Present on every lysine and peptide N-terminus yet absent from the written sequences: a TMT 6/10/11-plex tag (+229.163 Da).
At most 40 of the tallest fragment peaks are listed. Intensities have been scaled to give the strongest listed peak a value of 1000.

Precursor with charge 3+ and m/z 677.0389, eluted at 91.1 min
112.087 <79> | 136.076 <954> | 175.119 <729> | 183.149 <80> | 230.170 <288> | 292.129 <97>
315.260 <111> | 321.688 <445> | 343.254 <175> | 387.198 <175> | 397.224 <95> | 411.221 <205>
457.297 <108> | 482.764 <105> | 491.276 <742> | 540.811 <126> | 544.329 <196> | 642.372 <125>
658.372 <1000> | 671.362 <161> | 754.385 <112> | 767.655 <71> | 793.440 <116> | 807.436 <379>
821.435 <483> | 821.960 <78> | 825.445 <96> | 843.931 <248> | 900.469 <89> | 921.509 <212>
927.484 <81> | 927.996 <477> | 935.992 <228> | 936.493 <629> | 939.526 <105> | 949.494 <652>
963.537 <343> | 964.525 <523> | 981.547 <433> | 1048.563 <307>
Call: IGGSNYQVPIEVRPDR (confidence 99%)
Mods: only the fixed ones; Molecular formula: C86[13C]4H146N25[15N]O27; Calculated monoisotopic mass: 2028.0955 Da; Error: -0.3 ppm; Matched intensity: 81%; Backbone bonds with an ion: 10 of 15; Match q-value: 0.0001; From protein: Small ribosomal subunit protein uS7 (rpsG, A0A0E3CQ75); Location: 80-95; Species: Lacticaseibacillus rhamnosus; Residues the ladder does not order: P9-E11, V12-R13, P14-D15
Peak assignments: 112.087 (imm(R-17)), 136.076 (imm(Y)), 175.119 (y1), 230.170 (whole tag), 292.129 (internal-YQ), 315.260 (a1), 321.688 (y5^2), 343.254 (b1), 387.198 (y3), 457.297 (b3), 482.764 (y8-17^2), 491.276 (y8^2), 540.811 (y9^2), 544.329 (b4), 642.372 (y5), 658.372 (b5), 671.362 (parent-17^3), 754.385 (y6-17), 793.440 (a6), 821.435 (b6), 821.960 (b13^2), 843.931 (y15^2), 927.996 (b15^2), 949.494 (b7), 963.537 (y8-18), 964.525 (y8-17), 981.547 (y8), 1048.563 (b8)

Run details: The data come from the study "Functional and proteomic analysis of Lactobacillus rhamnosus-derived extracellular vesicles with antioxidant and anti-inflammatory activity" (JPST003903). This one is from Lacticaseibacillus rhamnosus. Vesicles lysed in 8 M urea, reduced with DTT, alkylated with iodoacetamide, trypsin digested, C18 desalted, TMT 6-plex labelled and pooled; nano-LC on PepMap C18 50 cm, 180 min gradient, Orbitrap Exploris 480. The protein sample was treated with trypsin for digestion. Fragmentation type: HCD.